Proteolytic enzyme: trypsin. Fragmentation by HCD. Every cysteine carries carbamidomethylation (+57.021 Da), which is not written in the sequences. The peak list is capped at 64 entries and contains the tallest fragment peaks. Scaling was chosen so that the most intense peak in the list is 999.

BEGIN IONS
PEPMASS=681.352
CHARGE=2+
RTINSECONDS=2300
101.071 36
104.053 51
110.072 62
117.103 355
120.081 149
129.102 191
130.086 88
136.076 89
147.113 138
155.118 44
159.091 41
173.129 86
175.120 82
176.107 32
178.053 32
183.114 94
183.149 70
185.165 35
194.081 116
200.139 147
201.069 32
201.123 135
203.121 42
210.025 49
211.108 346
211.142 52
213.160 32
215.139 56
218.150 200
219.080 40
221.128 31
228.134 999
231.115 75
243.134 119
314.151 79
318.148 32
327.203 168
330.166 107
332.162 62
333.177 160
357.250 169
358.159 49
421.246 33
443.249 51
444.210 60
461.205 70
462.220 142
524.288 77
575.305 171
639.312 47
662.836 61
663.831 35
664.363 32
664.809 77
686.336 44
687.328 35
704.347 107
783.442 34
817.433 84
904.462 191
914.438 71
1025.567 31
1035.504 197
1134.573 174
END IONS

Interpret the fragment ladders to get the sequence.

The neutral mass is 1360.689 Da for the 2+ precursor at m/z 681.352.

y series, C-terminal end first, starting from the mass of water plus a proton (19.018):
y1 147.113: +128.095 = K
y2 218.150: +71.037 = A
y3 333.177: +115.027 = D
y4 462.220: +129.043 = E
y5 575.305: +113.085 = L/I
y6 704.347: +129.042 = E
y7 817.433: +113.086 = L/I
y8 904.462: +87.029 = S
y9 1035.504: +131.042 = M
y10 1134.573: +99.069 = V
From the last y ion to the intact peptide (MH+): 227.12 = possibly A + R, or L/I + N, or Q + V (order not shown)

b fragments, read from the N-terminus, starting with one proton (1.007):
b2 228.134: +227.127 = possibly A + R, or L/I + N, or Q + V (order not shown)
b3 327.203: +99.069 = V

Reading, N- to C-terminus: <gap 227.127>VMSLELEDAK (unresolved stretches are given as masses). L is written for L/I.

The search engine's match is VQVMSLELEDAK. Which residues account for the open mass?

227.127 = VQ (calculated 227.127)
Calculated mass 1360.691 Da; observed 1360.689 Da.

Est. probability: 99%
Identified fragments:
147.113  y1
218.150  y2
333.177  y3
462.220  y4
575.305  y5
704.347  y6
817.433  y7
904.462  y8
1035.504  y9
1134.573  y10
228.134  b2
327.203  b3
129.102  y1-H2O
130.086  y1-NH3
201.123  y2-NH3
444.210  y4-H2O
686.336  y6-H2O
211.108  b2-NH3
200.139  a2
201.069  int(MS-H2O)
203.121  int(VM-CO)
215.139  int(LE-CO)
219.080  int(MS)
231.115  int(VM)
243.134  int(LE)
314.151  int(MSL-H2O)
318.148  int(VMS)
330.166  int(SLE)
332.162  int(MSL)
358.159  int(LED)
443.249  int(SLEL)
461.205  int(MSLE)
101.071  Q immonium
104.053  M immonium